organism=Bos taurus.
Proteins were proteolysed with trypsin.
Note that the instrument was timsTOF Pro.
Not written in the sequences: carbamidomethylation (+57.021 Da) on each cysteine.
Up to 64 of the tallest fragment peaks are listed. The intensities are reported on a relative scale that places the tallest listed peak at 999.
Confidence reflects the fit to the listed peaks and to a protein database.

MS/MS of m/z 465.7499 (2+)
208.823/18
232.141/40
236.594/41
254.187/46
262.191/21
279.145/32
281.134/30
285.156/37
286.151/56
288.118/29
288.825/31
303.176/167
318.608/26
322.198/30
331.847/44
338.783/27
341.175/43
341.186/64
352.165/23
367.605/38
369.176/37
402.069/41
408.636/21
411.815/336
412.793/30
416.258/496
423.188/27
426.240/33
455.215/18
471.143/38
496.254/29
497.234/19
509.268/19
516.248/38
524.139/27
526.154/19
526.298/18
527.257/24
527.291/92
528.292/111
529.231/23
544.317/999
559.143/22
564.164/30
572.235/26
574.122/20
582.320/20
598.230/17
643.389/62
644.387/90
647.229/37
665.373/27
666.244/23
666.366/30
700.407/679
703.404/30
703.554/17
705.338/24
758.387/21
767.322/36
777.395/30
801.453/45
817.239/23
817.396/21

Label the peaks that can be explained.
232.141 -> y2 | 303.176 -> y3 | 416.258 -> y4 | 544.317 -> y5 | 643.389 -> y6 | 322.198 -> y6(2+) | 700.407 -> y7 | 801.453 -> y8 | 288.118 -> b3 | 286.151 -> y3-17 | 527.291 -> y5-17 | 369.176 -> b4-18 | 497.234 -> b5-18 | 285.156 -> int. GVQ

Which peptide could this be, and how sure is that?
1. ETGVQIAGR	0.99

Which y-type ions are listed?
y2, y3, y4, y5, y6, y7 and y8.

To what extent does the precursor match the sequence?
Against the calculated m/z of 465.7538, the error is -8.4 ppm.